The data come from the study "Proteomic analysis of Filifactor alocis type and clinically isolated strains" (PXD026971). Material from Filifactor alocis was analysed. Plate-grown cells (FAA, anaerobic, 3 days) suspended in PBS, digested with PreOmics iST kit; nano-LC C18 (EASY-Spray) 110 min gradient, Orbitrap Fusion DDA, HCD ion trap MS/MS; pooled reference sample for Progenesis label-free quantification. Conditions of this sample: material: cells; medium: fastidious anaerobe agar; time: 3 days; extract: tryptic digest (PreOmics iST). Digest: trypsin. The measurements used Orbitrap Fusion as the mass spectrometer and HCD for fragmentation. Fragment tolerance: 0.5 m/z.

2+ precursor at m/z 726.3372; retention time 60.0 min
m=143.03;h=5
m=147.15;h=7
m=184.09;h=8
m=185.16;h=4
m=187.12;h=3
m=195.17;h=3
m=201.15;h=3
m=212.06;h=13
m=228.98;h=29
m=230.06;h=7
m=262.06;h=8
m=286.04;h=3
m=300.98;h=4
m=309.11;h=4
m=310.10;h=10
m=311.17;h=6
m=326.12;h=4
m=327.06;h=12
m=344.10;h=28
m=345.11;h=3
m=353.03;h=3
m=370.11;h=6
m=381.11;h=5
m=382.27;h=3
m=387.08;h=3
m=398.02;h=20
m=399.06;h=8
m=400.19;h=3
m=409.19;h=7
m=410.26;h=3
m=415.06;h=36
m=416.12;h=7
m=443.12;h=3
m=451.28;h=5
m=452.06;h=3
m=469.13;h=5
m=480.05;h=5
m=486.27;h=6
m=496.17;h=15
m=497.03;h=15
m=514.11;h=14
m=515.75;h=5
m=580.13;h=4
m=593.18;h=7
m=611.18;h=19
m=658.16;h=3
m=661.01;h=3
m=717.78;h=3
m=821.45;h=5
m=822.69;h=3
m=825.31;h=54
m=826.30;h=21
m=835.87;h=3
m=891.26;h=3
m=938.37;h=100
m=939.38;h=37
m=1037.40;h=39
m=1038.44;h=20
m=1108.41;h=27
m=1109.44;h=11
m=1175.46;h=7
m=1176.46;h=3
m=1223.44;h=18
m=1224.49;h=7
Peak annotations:
m/z 147.15: y1
m/z 201.15: a2
m/z 212.06: b2-NH3
m/z 228.98: b2
m/z 262.06: y2
m/z 326.12: b3-H2O
m/z 327.06: b3-NH3
m/z 344.10: b3
m/z 387.08: a4
m/z 398.02: b4-NH3
m/z 409.19: y3
m/z 410.26: y3 isotope
m/z 415.06: b4
m/z 416.12: b4 isotope
m/z 486.27: a5
m/z 496.17: y4 or b5-H2O
m/z 497.03: b5-NH3
m/z 514.11: b5
m/z 593.18: y5-H2O
m/z 611.18: y5
m/z 825.31: y7
m/z 826.30: y7 isotope
m/z 938.37: y8
m/z 939.38: y8 isotope
m/z 1037.40: y9
m/z 1038.44: y9 isotope
m/z 1108.41: y10
m/z 1109.44: y10 isotope
m/z 1223.44: y11
m/z 1224.49: y11 isotope
Suggested sequence: NNDAVIVDN(deam)SFDK 98%
Calculated monoisotopic mass: 1450.6576 Da
Intensity explained: 79%
From protein: UDP-N-acetylmuramate--L-alanine ligase (murC, D6GSN4)
Residues whose order the peaks leave open: V7-D8, N9-S10